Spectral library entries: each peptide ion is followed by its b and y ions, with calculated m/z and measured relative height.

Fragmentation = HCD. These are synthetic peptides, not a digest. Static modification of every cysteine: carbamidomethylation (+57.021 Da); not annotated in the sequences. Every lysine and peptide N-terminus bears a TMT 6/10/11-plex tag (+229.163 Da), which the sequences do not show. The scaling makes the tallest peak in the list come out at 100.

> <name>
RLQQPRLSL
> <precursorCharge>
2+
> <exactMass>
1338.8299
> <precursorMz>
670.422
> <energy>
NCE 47
n	m/z	Relative intensity	ion
1	132.102	44	y1
2	219.134	67	y2
3	332.218	4	y3
4	378.240	65	b4++
5	386.271	83	b1
6	426.766	31	b5++
7	488.319	12	y4
8	499.355	62	b2
9	504.817	38	b6++
10	561.359	6	b7++
11	585.372	71	y5
12	604.875	15	b8++
13	627.414	100	b3
14	713.430	29	y6
15	755.473	56	b4
16	841.489	62	y7
17	852.525	35	b5
18	954.573	33	y8
END

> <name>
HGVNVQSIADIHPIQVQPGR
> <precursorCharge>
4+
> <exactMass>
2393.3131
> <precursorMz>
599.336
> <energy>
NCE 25
n	m/z	Relative intensity	ion
1	175.119	2	y1
2	262.163	2	b3++
3	319.185	61	b4++
4	329.193	6	y3
5	367.229	2	b1
6	368.719	33	b5++
7	432.748	33	b6++
8	447.761	8	y8++
9	476.264	16	b7++
10	516.291	8	y9++
11	523.319	16	b3
12	556.320	4	y5
13	568.325	6	b9++
14	572.833	18	y10++
15	625.838	8	b10++
16	630.346	12	y11++
17	637.362	31	b4
18	665.865	45	y12++
19	684.379	6	y6
20	722.407	24	y13++
21	736.430	25	b5
22	750.910	2	b12++
23	765.923	100	y14++
24	829.952	35	y15++
25	864.489	4	b6
26	879.487	6	y16++
27	894.516	29	y8
28	936.508	2	y17++
29	969.542	4	b16++
30	1031.574	6	y9
END

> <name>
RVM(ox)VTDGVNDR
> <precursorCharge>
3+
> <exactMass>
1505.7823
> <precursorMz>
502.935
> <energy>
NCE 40
n	m/z	Relative intensity	ion
1	175.119	100	y1
2	193.639	14	b1++
3	243.174	3	b2++
4	290.146	5	y2
5	316.691	4	b3++
6	386.271	3	b1
7	404.189	17	y3
8	416.749	1	b5++
9	474.263	15	b6++
10	485.340	2	b2
11	502.773	41	b7++
12	552.308	3	b8++
13	560.279	77	y5
14	609.329	3	b9++
15	666.843	3	b10++
16	675.306	33	y6
17	776.353	20	y7
18	875.422	5	y8
19	1004.540	2	b7
END

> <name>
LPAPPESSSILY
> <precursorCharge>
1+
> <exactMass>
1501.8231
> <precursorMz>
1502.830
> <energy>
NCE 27
n	m/z	Relative intensity	ion
1	343.254	12	b1
2	440.307	2	b2
3	511.344	27	b3
4	608.397	3	b4
5	834.492	14	b6
6	895.441	2	y8
7	921.524	8	b7
8	992.494	100	y9
9	1008.556	8	b8
10	1063.531	2	y10
11	1095.588	12	b9
12	1160.583	75	y11
13	1208.672	34	b10
14	1321.756	45	b11
END

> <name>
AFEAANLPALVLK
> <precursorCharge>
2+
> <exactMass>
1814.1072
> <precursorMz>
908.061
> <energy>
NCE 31
n	m/z	Relative intensity	ion
1	301.207	34	b1
2	376.276	57	y1
3	448.276	22	b2
4	489.360	48	y2
5	577.318	42	b3
6	588.428	24	y3
7	648.355	34	b4
8	701.512	10	y4
9	719.393	31	b5
10	772.549	5	y5
11	833.435	58	b6
12	869.602	100	y6
13	946.520	77	b7
14	982.686	12	y7
15	1043.572	1	b8
16	1096.729	13	y8
17	1114.609	7	b9
18	1167.766	10	y9
19	1227.693	6	b10
20	1238.803	8	y10
21	1326.762	6	b11
22	1367.846	3	y11
END

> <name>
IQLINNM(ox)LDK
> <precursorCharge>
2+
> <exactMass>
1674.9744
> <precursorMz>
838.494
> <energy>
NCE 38
n	m/z	Relative intensity	ion
1	343.254	57	b1
2	376.276	100	y1
3	471.313	80	b2
4	491.303	18	y2
5	584.397	50	b3
6	604.387	13	y3
7	697.481	28	b4
8	751.422	2	y4
9	811.524	13	b5
10	865.465	1	y5
11	925.567	9	b6
12	979.508	3	y6
13	1072.602	1	b7
14	1092.592	1	y7
15	1300.713	1	b9
END

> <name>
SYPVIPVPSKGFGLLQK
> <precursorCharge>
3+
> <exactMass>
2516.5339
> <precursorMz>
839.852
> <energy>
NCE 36
n	m/z	Relative intensity	ion
1	317.202	40	b1
2	376.276	56	y1
3	480.266	64	b2
4	504.334	12	y2
5	577.318	6	b3
6	617.418	11	y3
7	674.939	6	y8++
8	676.387	56	b4
9	718.456	3	y9++
10	763.971	8	b10++
11	766.982	100	y10++
12	787.524	12	y5
13	789.471	75	b5
14	792.482	4	b11++
15	816.516	8	y11++
16	865.042	90	y12++
17	886.524	6	b6
18	894.527	7	b13++
19	921.584	17	y13++
20	934.592	6	y6
21	951.069	6	b14++
22	971.119	4	y14++
23	985.592	21	b7
24	991.614	22	y7
25	1007.611	6	b15++
26	1019.645	33	y15++
27	1071.640	6	b16++
28	1101.177	7	y16++
29	1532.956	19	y10
30	1729.078	11	y12
END

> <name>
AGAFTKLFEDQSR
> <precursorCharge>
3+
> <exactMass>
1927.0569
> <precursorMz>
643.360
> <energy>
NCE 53
n	m/z	Relative intensity	ion
1	120.081	100	immonium F
2	175.119	77	y1
3	262.151	19	y2
4	301.207	33	b1
5	358.229	47	b2
6	390.210	93	y3
7	429.266	62	b3
8	505.237	13	y4
9	517.824	19	b6++
10	574.366	3	b7++
11	576.334	24	b4
12	634.279	3	y5
13	677.382	11	b5
14	781.348	4	y6
15	894.432	4	y7
END

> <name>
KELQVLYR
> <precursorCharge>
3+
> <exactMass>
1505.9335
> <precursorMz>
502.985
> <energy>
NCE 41
n	m/z	Relative intensity	ion
1	175.119	59	y1
2	294.218	9	b1++
3	338.182	5	y2
4	358.739	29	b2++
5	415.281	29	b3++
6	451.266	6	y3
7	479.310	100	b4++
8	528.845	38	b5++
9	550.335	7	y4
10	585.387	11	b6++
11	666.918	8	b7++
12	678.393	10	y5
13	791.477	15	y6
14	920.520	13	y7
15	957.613	8	b4
END

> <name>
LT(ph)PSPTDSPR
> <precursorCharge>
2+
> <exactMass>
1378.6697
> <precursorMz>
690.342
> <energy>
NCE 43
n	m/z	Relative intensity	ion
1	175.119	42	y1
2	272.172	24	y2
3	343.254	33	b1
4	359.204	100	y3
5	474.231	4	y4
6	524.268	3	b2
7	672.331	11	y6
8	759.363	4	y7
9	856.416	45	y8
END